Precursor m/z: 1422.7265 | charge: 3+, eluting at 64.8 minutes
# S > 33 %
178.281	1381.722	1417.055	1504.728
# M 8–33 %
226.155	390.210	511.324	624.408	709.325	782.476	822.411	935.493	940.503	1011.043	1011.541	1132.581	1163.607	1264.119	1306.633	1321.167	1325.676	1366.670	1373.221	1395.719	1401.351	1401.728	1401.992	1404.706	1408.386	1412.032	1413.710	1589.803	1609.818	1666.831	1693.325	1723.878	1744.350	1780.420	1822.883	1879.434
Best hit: KPTAILSATDEM[Oxidation]ALGIIHAAQDQGLSIPEDLDIIGFDNTR (probable)
Mods: oxidation on M12
Elemental formula: C185H301N49O64S
Calculated monoisotopic mass: 4265.1526 Da
Precursor mass error: +1.2 ppm
Cleavages seen: 13 of 39
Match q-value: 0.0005
From protein: Catabolite control protein A (ccpA, P25144)
Taxon: Bacillus subtilis
Order not shown by the fragments: K1-P2, T3-I5, S7-A8, T9-L14, G15-A20, Q21-D22, Q23-I27, P28-D30, L31-D32, G35-D37, N38-R40
Ion assignments:
390.210,y3
709.325,y6
822.411,y7
935.493,y8
1163.607,y10
1504.728,y13
1404.706,y26^2
226.155,b2
511.324,b5
624.408,b6
782.476,b8
1011.043,b20^2
1132.581,b22^2
1381.722,b27^2
1373.221,b27-NH3^2
1417.055,precursor-NH3^3
1011.541,b20^2+i

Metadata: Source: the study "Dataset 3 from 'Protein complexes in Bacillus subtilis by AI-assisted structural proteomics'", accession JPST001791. Sample from Bacillus subtilis subsp. subtilis str. 168. Experimental condition: strain: 168; material: cells, soluble proteome; treatment: in-cell crosslinking with DSSO; extract: crosslinked peptides enriched by cation exchange and size exclusion chromatography. The sample was digested using trypsin. The data come from Orbitrap Fusion Lumos.